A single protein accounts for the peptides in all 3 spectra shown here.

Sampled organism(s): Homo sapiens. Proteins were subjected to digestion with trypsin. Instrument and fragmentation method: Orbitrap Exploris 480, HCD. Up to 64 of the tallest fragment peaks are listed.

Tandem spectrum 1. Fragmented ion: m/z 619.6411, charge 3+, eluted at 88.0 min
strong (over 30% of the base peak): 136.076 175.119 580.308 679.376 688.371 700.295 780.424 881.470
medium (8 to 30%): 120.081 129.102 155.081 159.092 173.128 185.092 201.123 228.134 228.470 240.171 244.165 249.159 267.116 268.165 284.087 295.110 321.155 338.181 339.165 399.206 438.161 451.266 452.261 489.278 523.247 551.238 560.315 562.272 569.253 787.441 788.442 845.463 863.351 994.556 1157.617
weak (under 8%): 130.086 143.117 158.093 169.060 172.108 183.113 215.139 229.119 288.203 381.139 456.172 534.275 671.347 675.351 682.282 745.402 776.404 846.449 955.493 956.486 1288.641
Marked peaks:
m/z 175.119: y1
m/z 338.181: y2
m/z 451.266: y3
m/z 580.308: y4
m/z 679.376: y5
m/z 780.424: y6
m/z 881.470: y7
m/z 994.556: y8
m/z 1157.617: y9
m/z 456.172: b5
m/z 569.253: b6
m/z 700.295: b7
m/z 863.351: b8
m/z 158.093: y1-NH3
m/z 321.155: y2-NH3
m/z 169.060: b2-H2O
m/z 284.087: b3-H2O
m/z 381.139: b4-H2O
m/z 438.161: b5-H2O
m/z 682.282: b7-H2O
m/z 155.081: internal-PG
m/z 173.128: internal-TV-CO
m/z 183.113: internal-TV-H2O
m/z 201.123: internal-TV
m/z 215.139: internal-LT
m/z 229.119: internal-VE
m/z 267.116: internal-MY-CO
m/z 268.165: internal-PGI
m/z 295.110: internal-MY
m/z 399.206: internal-PGIM
m/z 562.272: internal-PGIMY
m/z 675.351: internal-PGIMYL
m/z 136.076: immonium Y
Rank 1: EGDPGIMYLTTVELYR 0.99

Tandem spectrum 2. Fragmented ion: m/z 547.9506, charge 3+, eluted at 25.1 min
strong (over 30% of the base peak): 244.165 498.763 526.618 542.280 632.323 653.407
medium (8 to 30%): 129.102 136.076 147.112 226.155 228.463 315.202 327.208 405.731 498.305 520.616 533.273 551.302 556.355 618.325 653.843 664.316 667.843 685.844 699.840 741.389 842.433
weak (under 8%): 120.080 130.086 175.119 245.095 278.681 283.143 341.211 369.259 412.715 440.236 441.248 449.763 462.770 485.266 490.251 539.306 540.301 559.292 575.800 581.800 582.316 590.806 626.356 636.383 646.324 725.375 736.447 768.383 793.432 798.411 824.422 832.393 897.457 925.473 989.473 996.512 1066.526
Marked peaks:
m/z 147.112: y1
m/z 244.165: y2
m/z 315.202: y3
m/z 559.292: y5
m/z 646.324: y6
m/z 832.393: y8
m/z 341.211: b6 2+
m/z 405.731: b7 2+
m/z 441.248: b8 2+
m/z 996.512: b9
m/z 498.763: b9 2+
m/z 542.280: b10 2+
m/z 590.806: b11 2+
m/z 664.316: b12 2+
m/z 699.840: b13 2+
m/z 129.102: y1-H2O
m/z 130.086: y1-NH3
m/z 226.155: y2-H2O
m/z 768.383: y8-CH4SO
m/z 551.302: b5-NH3
m/z 793.432: b7-NH3
m/z 490.251: b9-NH3 2+
m/z 1066.526: b10-NH3
m/z 533.273: b10-H2O 2+
m/z 581.800: b11-H2O 2+
m/z 526.618: p-CH4SO 3+
Rank 1: RRPSALEADSPM[Oxidation]APK 0.99

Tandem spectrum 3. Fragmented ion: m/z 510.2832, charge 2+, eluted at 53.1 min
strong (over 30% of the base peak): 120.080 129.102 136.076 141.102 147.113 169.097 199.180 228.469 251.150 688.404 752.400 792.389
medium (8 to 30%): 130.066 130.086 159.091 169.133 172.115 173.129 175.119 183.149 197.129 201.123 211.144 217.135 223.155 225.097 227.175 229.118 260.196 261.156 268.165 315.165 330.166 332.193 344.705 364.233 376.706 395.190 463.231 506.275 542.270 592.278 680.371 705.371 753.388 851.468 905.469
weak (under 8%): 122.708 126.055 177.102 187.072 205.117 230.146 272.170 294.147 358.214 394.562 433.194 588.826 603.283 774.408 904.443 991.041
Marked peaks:
m/z 147.113: y1
m/z 294.147: y2
m/z 752.400: y6
m/z 376.706: y6 2+
m/z 851.468: y7
m/z 169.097: b2
m/z 268.165: b3
m/z 129.102: y1-H2O
m/z 130.086: y1-NH3
m/z 688.404: y6-CH4SO
m/z 344.705: y6-CH4SO 2+
m/z 141.102: a2
m/z 358.214: internal-PLF
m/z 120.080: immonium F
Rank 1: APVPLFTM[Oxidation]K 0.99

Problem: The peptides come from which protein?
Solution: Kinesin-like protein KIF18B (KIF18B, Q86Y91).

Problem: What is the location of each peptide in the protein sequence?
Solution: EGDPGIMYLTTVELYR (123-138), RRPSALEADSPMAPK (630-644), APVPLFTMK (760-768).

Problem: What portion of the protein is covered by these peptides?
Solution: 40 of the 852 residues, or 5%.